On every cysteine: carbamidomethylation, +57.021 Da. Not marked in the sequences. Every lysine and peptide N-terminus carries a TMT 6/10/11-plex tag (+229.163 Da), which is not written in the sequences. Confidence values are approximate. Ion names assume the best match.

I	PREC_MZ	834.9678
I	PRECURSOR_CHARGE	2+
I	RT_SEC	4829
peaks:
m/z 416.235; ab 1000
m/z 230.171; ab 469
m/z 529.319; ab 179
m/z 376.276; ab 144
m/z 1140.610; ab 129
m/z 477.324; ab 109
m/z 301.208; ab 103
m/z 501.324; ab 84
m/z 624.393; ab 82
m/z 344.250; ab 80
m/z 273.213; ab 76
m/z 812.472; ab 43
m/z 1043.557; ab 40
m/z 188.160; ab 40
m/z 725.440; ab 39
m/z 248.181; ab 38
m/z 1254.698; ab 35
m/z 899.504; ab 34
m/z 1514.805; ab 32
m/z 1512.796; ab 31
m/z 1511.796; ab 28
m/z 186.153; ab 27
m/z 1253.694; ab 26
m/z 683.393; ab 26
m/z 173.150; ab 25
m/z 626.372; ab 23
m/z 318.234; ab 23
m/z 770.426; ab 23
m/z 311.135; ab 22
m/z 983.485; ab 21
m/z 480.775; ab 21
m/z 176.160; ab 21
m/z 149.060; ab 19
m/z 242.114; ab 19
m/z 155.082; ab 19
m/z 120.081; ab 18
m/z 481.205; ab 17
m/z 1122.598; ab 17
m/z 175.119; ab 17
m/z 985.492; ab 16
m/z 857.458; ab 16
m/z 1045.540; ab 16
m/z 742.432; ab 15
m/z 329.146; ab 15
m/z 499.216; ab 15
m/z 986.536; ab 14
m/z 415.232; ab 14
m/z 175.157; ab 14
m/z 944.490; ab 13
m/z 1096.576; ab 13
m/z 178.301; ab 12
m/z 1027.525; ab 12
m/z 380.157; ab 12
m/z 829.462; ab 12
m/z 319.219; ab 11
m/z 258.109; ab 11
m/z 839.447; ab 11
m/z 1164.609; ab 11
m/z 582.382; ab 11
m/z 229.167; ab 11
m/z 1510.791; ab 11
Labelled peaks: 120.081 (immonium F) | 155.082 (PG internal) | 230.171 (intact tag) | 242.114 (PGS internal) | 273.213 (a1) | 301.208 (b1) | 329.146 (PGSS internal) | 376.276 (y1) | 416.235 (b2) | 477.324 (y2) | 501.324 (a3) | 529.319 (b3) | 624.393 (y3) | 626.372 (b4) | 683.393 (b5) | 725.440 (y4) | 742.432 (a6) | 770.426 (b6) | 812.472 (y5) | 829.462 (a7) | 839.447 (b7-H2O) | 857.458 (b7) | 899.504 (y6) | 944.490 (b8) | 986.536 (y7) | 1027.525 (b9-H2O) | 1043.557 (y8) | 1045.540 (b9) | 1122.598 (y9-H2O) | 1140.610 (y9) | 1253.694 (y10) | 1254.698 (y10 13C)
Shortlist:
  ADLPGSSSTFTK, near certain
Modified residues: only the fixed ones
Elemental formula: C68[13C]8H123N15[15N]2O24
Monoisotopic mass: 1667.9136 Da
Precursor mass error: +4.5 ppm
Matched intensity: 82%
Backbone bonds with an ion: 11 of 11
Source protein: Sorbin and SH3 domain-containing protein 2 (Sorbs2, Q3UTJ2)
Taxon: Mus musculus

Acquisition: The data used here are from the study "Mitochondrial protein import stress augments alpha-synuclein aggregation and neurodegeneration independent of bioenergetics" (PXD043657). Sample source (organism): Mus musculus. Experimental condition: material: spinal cord, Triton X-100 insoluble fraction; extract: 0.5% Triton X-100 insoluble fraction. The digest was prepared with trypsin. The experiment used Orbitrap Fusion Lumos as its mass spectrometer.